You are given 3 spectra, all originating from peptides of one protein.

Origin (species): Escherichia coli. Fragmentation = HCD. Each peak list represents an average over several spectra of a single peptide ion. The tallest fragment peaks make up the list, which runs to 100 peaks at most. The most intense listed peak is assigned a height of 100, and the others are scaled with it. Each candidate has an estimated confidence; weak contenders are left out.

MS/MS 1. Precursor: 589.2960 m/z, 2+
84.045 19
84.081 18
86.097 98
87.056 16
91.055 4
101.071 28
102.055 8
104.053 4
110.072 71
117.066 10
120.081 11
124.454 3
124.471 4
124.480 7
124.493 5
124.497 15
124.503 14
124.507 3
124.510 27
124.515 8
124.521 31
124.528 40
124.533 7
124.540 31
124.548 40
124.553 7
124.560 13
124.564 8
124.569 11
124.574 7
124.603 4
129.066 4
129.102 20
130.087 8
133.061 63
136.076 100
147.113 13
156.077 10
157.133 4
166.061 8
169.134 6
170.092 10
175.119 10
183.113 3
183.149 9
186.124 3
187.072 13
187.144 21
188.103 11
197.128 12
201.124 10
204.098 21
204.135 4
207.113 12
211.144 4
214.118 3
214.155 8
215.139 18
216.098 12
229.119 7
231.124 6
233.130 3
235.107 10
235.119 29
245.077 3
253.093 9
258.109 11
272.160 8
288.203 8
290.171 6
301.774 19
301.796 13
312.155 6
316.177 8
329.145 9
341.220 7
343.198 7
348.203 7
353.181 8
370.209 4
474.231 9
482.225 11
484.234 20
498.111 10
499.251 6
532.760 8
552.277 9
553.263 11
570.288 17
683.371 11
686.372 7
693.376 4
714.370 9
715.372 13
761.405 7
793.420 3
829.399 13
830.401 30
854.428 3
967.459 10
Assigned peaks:
133.061	y(1) +N
204.098	y(2) +A
370.209	b(3) +QIQ
499.251	b(4) +E
570.288	b(5) +A
683.371	b(6) +L
187.072	y(2)-NH3
353.181	b(3)-NH3
482.225	b(4)-NH3
552.277	b(5)-H2O
553.263	b(5)-NH3
793.420	b(7)-H2O
101.071	a(1)
214.155	a(2)
329.145	internal-QEA
84.045	imm(E-H2O)
86.097	imm(L/I)
87.056	imm(N)
102.055	imm(E)
136.076	imm(Y)
Likeliest peptide: QIQEALQYAN, 0.99

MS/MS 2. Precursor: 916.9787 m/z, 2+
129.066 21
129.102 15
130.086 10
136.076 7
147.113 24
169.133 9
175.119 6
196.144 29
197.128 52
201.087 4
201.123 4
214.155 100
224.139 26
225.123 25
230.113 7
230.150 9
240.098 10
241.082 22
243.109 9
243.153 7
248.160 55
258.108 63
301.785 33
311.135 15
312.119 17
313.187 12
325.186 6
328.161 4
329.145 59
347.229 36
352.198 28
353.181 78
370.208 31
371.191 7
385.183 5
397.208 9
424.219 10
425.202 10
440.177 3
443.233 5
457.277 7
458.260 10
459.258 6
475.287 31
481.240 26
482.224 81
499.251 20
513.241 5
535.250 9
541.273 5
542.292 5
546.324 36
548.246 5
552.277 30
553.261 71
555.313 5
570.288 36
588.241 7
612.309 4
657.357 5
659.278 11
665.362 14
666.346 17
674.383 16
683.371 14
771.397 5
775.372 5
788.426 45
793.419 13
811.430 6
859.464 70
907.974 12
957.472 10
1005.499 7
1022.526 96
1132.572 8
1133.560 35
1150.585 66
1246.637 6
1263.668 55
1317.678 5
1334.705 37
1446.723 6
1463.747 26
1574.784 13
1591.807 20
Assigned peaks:
147.113	y(1) +K
248.160	y(2) +T
347.229	y(3) +V
475.287	y(4) +Q
546.324	y(5) +A
674.383	y(6) +Q
788.426	y(7) +N
859.464	y(8) +A
1022.526	y(9) +Y
1150.585	y(10) +Q
1263.668	y(11) +L
1334.705	y(12) +A
1463.747	y(13) +E
1591.807	y(14) +Q
370.208	b(3) +QIQ
499.251	b(4) +E
570.288	b(5) +A
683.371	b(6) +L
811.430	b(7) +Q
129.102	y(1)-H2O
130.086	y(1)-NH3
230.150	y(2)-H2O
457.277	y(4)-H2O
458.260	y(4)-NH3
657.357	y(6)-NH3
771.397	y(7)-NH3
1005.499	y(9)-NH3
1132.572	y(10)-H2O
1133.560	y(10)-NH3
1246.637	y(11)-NH3
1317.678	y(12)-NH3
1446.723	y(13)-NH3
1574.784	y(14)-NH3
224.139	b(2)-H2O
225.123	b(2)-NH3
352.198	b(3)-H2O
353.181	b(3)-NH3
481.240	b(4)-H2O
482.224	b(4)-NH3
552.277	b(5)-H2O
553.261	b(5)-NH3
665.362	b(6)-H2O
666.346	b(6)-NH3
793.419	b(7)-H2O
957.472	b(8)-NH3
214.155	a(2)
542.292	a(5)
907.974	parent-H2O(2+)
201.087	internal-EA
201.123	internal-VT
230.113	internal-QE-CO
240.098	internal-QE-H2O
243.109	internal-NQ
258.108	internal-QE
311.135	internal-QEA-H2O
313.187	internal-ALQ
328.161	internal-QAQ
329.145	internal-QEA
371.191	internal-IQE
385.183	internal-ANQA
136.076	imm(Y)
459.258	y(4)-NH3 M+1
Likeliest peptide: QIQEALQYANQAQVTK, 0.99

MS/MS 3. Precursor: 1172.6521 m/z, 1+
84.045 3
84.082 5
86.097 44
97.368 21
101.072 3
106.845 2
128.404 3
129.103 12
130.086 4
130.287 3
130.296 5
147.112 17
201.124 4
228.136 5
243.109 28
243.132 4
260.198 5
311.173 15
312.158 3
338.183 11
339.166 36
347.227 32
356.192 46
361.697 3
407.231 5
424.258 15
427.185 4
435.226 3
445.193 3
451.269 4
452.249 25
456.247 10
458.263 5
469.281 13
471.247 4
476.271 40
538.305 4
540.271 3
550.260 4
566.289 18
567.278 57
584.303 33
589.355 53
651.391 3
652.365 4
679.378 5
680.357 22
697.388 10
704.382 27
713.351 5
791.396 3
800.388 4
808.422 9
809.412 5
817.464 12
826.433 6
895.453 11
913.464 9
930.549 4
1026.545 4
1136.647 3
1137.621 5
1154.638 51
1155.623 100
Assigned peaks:
147.112	y(1) +K
260.198	y(2) +L
347.227	y(3) +S
476.271	y(4) +E
589.355	y(5) +I
704.382	y(6) +D
817.464	y(7) +L
930.549	y(8) +L
243.109	b(2) +QN
356.192	b(3) +L
469.281	b(4) +L
584.303	b(5) +D
697.388	b(6) +I
826.433	b(7) +E
913.464	b(8) +S
1026.545	b(9) +L
129.103	y(1)-H2O
458.263	y(4)-H2O
566.289	b(5)-H2O
567.278	b(5)-NH3
679.378	b(6)-H2O
680.357	b(6)-NH3
808.422	b(7)-H2O
809.412	b(7)-NH3
895.453	b(8)-H2O
101.072	a(1)
1154.638	parent-H2O
1155.623	parent-NH3
201.124	internal-SL
228.136	internal-NL
243.132	internal-IE
445.193	internal-DIES
456.247	internal-NLLD
471.247	internal-LDIE
84.045	imm(E-H2O)
84.082	imm(K-NH3)
86.097	imm(L/I)
Likeliest peptide: QNLLDIESLK, 0.99

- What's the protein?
  Chain length determinant protein (wzzB, P76372).

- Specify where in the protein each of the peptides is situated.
  QIQEALQYAN (199-208), QIQEALQYANQAQVTK (199-214), QNLLDIESLK (260-269).

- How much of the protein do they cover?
  Coverage 8% (26/326 residues).